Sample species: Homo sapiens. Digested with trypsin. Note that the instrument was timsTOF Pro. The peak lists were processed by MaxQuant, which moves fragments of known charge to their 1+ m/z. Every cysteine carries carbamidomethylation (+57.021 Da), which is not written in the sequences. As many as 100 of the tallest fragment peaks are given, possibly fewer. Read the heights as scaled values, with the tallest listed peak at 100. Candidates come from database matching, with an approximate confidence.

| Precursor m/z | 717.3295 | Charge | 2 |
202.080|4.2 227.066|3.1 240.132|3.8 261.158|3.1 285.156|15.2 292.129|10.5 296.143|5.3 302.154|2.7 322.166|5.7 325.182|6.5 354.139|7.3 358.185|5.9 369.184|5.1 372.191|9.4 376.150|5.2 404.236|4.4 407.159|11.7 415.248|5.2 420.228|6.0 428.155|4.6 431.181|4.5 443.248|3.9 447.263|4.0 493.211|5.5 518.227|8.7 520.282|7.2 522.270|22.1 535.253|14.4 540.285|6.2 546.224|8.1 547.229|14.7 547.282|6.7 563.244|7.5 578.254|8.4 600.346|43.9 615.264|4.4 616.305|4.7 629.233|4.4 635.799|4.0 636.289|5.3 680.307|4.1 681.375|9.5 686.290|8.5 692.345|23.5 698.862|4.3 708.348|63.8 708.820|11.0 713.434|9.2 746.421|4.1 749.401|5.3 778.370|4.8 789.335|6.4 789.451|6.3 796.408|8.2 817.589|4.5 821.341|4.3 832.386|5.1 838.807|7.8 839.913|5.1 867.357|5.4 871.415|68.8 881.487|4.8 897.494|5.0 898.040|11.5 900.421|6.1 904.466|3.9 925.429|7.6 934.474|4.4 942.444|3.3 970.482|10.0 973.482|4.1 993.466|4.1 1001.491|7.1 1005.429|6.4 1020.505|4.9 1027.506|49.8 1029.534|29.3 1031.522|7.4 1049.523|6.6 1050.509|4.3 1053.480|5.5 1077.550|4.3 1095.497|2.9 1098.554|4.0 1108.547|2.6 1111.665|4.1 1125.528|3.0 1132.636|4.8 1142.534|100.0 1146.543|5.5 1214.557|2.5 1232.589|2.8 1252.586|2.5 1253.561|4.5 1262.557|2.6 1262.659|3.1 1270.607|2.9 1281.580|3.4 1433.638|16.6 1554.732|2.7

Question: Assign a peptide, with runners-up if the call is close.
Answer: {"YQDGVYWAEFR": "very high, 99%"}

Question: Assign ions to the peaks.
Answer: 522.270 (y4) | 708.348 (y5) | 871.415 (y6) | 970.482 (y7) | 1027.506 (y8) | 1142.534 (y9) | 635.799 (y10(2+)) | 292.129 (b2) | 407.159 (b3) | 563.244 (b5) | 1252.586 (y10-H2O) | 1253.561 (y10-NH3) | 546.224 (b5-NH3) | 535.253 (a5) | 708.820 (precursor-NH3(2+))